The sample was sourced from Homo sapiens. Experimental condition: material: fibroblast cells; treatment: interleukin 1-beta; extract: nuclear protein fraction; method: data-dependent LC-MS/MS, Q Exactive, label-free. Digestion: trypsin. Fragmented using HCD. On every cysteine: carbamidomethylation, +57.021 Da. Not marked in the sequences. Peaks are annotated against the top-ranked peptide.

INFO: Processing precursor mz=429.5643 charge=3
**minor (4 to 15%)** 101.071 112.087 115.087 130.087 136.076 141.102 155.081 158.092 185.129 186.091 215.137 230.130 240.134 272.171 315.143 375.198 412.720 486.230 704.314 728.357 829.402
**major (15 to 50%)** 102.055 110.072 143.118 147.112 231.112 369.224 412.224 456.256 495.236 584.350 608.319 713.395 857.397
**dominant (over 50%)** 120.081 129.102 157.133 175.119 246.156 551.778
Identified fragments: {"175.119": "y1 +R", "246.156": "y2 +A", "375.198": "y3 +E", "704.314": "y6 +EAE", "495.236": "y8(2+) +ER", "551.778": "y9(2+) +L", "608.319": "y10(2+) +L", "185.129": "b2 +AL", "158.092": "y1-NH3", "486.230": "y4-H2O", "157.133": "a2", "102.055": "imm E", "112.087": "imm R-NH3"}
Call: ALLEREAEEAR
Confidence: probable, 90%
Modified residues: none | Molecular formula: C53H91N17O20 | Monoisotopic mass: 1285.6626 Da | Backbone bonds with an ion: 7 of 10 | Taxon: Homo sapiens | Residues whose order the peaks leave open: E4-R5, E6-E8